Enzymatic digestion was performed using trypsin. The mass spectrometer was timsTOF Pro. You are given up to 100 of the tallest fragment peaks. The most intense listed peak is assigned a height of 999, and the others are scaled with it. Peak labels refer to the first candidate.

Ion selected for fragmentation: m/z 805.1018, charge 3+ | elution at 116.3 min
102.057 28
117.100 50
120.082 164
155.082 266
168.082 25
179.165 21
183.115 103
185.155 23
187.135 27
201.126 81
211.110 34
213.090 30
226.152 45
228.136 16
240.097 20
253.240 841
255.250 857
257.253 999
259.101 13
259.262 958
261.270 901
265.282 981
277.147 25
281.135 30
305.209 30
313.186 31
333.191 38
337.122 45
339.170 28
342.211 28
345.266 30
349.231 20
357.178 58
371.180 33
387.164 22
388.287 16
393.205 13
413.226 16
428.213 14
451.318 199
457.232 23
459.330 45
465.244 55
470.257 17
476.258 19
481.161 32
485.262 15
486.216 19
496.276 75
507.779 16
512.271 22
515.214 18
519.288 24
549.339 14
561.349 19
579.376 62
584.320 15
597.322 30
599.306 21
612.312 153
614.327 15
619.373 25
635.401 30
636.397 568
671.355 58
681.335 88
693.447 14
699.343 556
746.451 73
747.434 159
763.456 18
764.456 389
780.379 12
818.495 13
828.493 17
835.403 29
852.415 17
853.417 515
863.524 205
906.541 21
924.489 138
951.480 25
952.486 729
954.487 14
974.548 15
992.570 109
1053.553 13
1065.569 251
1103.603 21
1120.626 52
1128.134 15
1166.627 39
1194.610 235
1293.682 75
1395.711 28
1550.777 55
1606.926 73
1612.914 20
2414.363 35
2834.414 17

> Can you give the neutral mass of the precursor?
The m/z less the proton mass (1.00728), all multiplied by 3, is 2412.284 Da.

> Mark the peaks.
451.318 is y1 +K[TMTpro] | 579.376 is y2 +Q | 636.397 is y3 +G | 764.456 is y4 +Q | 863.524 is y5 +V | 992.570 is y6 +E | 1120.626 is y7 +Q | 465.244 is b1 +[TMTpro]-C[Carbamidomethyl] | 612.312 is b2 +F | 699.343 is b3 +S | 853.417 is b5 +PG | 952.486 is b6 +V | 1065.569 is b7 +I | 1194.610 is b8 +E | 1293.682 is b9 +V | 1550.777 is b11 +QE | 619.373 is y3-NH3 | 746.451 is y4-H2O | 747.434 is y4-NH3 | 974.548 is y6-H2O | 1103.603 is y7-NH3 | 681.335 is b3-H2O | 835.403 is b5-H2O | 584.320 is a2 | 671.355 is a3 | 924.489 is a6 | 357.178 is int(EVQ) | 470.257 is int(IEVQ) | 486.216 is int(EVQE) | 496.276 is int(PGVIE) | 120.082 is immonium F

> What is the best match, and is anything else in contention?
[TMTpro]-C[Carbamidomethyl]FSPGVIEVQEVQGQK[TMTpro]
Assignment confidence: 0.99
Other possibilities: none in contention

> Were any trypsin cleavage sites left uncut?
The peptide contains none.

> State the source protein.
DNA-directed RNA polymerases I and III subunit RPAC1 (Polr1c, A0A061IQH8), residues 256 to 271 (other genes whose proteins hold it: 1).